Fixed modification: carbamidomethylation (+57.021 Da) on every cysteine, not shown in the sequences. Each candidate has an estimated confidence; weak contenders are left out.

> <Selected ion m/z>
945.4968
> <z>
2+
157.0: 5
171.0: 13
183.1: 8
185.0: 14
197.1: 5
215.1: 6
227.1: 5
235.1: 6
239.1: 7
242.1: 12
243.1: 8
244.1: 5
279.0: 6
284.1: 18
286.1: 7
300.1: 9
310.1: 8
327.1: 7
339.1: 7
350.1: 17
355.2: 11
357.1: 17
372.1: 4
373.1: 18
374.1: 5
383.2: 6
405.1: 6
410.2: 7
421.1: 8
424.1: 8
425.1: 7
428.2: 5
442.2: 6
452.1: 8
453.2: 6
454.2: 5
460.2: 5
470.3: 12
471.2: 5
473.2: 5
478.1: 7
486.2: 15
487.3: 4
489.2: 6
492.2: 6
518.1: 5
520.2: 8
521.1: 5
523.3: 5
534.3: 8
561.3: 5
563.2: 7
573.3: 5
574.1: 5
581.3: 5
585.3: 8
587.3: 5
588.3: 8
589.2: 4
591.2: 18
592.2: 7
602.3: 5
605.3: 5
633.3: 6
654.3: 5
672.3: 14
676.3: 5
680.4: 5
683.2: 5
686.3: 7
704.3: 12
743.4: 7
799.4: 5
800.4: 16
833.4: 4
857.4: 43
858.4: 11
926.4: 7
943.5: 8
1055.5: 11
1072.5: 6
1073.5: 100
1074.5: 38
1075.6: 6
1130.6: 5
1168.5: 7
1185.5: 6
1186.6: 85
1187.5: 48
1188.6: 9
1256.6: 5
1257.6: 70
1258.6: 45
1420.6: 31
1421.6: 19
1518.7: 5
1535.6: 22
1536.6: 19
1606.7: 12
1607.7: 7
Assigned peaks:
185.0  y1 +R[+10.0083]
286.1  y2 +T
373.1  y3 +S
486.2  y4 +I
585.3  y5 +V
672.3  y6 +S
743.4  y7 +A
800.4  y8 +G
857.4  y9 +G
1073.5  y11 +ES
1186.6  y12 +L
1257.6  y13 +A
1420.6  y14 +Y
1535.6  y15 +D
1606.7  y16 +A
171.0  b2 +IG
284.1  b3 +L
355.2  b4 +A
470.3  b5 +D
633.3  b6 +Y
704.3  b7 +A
654.3  y6-H2O
926.4  y10-H2O
1055.5  y11-H2O
1168.5  y12-H2O
1518.7  y15-NH3
452.1  b5-H2O
686.3  b7-H2O
799.4  b8-H2O
1072.5  b11-H2O
327.1  a4
442.2  a5
605.3  a6
676.3  a7
374.1  y3 iso1
471.2  b5 iso1
487.3  y4 iso1
858.4  y9 iso1
1074.5  y11 iso1
1187.5  y12 iso1
1258.6  y13 iso1
1421.6  y14 iso1
1536.6  y15 iso1
1607.7  y16 iso1
Proposed peptide: IGLADYALESGGASVISTR[+10.0083] (very strong, 99%)
Modified residues: a heavy SILAC label on R19
Molecular formula: C75[13C]6H134N18[15N]4O29
Theoretical neutral mass: 1888.9770 Da
Precursor error: +1.1 ppm
Share of listed intensity explained: 68%
Protein: SUN domain-containing protein 2 (SUN2, Q9UH99)
Protein positions: 544-562
Species: Homo sapiens
Residues the ladder does not order: I1-G2, E9-S10

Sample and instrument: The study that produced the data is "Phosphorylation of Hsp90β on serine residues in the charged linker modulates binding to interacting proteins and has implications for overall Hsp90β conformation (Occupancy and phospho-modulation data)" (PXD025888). The sample analysed here came from Homo sapiens. Acquired on Orbitrap Fusion. Fragment m/z values are accurate only to about 0.5.